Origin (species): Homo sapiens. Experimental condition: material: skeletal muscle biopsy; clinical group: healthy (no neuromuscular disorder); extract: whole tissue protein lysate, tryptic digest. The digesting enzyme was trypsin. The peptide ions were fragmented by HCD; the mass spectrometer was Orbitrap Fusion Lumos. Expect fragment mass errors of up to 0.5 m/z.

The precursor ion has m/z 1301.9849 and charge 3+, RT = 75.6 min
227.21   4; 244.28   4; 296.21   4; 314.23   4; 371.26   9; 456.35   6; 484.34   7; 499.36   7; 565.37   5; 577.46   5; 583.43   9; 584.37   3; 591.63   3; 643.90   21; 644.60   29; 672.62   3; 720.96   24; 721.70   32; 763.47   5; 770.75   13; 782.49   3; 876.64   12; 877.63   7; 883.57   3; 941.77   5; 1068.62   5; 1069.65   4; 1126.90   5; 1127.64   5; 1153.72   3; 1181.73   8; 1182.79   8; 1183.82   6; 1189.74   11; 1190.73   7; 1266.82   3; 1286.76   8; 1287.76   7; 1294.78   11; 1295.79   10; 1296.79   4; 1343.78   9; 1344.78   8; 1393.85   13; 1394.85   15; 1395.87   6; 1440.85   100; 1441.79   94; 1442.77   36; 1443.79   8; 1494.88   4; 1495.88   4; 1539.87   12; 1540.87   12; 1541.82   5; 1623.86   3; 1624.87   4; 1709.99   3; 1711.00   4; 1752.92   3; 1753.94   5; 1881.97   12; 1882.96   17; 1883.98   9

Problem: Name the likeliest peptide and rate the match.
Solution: SRPSAPWTGQIIVTEEEPSEGIVPGPPTDLSVTEATR
Assignment confidence: probable
Runners-up: n/a

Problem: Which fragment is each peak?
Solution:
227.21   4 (b(2)-NH3); 244.28   4 (b(2)); 296.21   4 (?); 314.23   4 (?); 371.26   9 (?); 456.35   6 (?); 484.34   7 (?); 499.36   7 (b(5)); 565.37   5 (?); 577.46   5 (y(5)); 583.43   9 (?); 584.37   3 (?); 591.63   3 (b(11)++); 643.90   21 (y(12)++); 644.60   29 (?); 672.62   3 (y(13)++); 720.96   24 (y(14)++); 721.70   32 (?); 763.47   5 (y(7)); 770.75   13 (y(15)++); 782.49   3 (b(7)); 876.64   12 (y(8)); 877.63   7 (y(8) 13C); 883.57   3 (b(8)); 941.77   5 (b(17)++); 1068.62   5 (b(10)); 1069.65   4 (b(10) 13C); 1126.90   5 (b(21)++); 1127.64   5 (?); 1153.72   3 (a(11)); 1181.73   8 (b(11)); 1182.79   8 (?); 1183.82   6 (?); 1189.74   11 (y(11)); 1190.73   7 (y(11) 13C); 1266.82   3 (a(12)); 1286.76   8 (y(12)); 1287.76   7 (y(12) 13C); 1294.78   11 (b(12)); 1295.79   10 (b(12) 13C); 1296.79   4 (?); 1343.78   9 (y(13)); 1344.78   8 (y(13) 13C); 1393.85   13 (b(13)); 1394.85   15 (?); 1395.87   6 (?); 1440.85   100 (y(14)); 1441.79   94 (y(14) 13C); 1442.77   36 (?); 1443.79   8 (?); 1494.88   4 (b(14)); 1495.88   4 (b(14) 13C); 1539.87   12 (y(15)); 1540.87   12 (y(15) 13C); 1541.82   5 (?); 1623.86   3 (b(15)); 1624.87   4 (b(15) 13C); 1709.99   3 (y(17)); 1711.00   4 (y(17) 13C); 1752.92   3 (b(16)); 1753.94   5 (?); 1881.97   12 (b(17)); 1882.96   17 (b(17) 13C); 1883.98   9 (?)

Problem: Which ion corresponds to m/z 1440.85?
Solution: Assignment for m/z 1440.85: y(14), i.e. the last 14 residues (PGPPTDLSVTEATR), charge 1+.

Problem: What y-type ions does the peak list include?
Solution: y5, y7, y8, y11, y12, y13, y14, y15 and y17.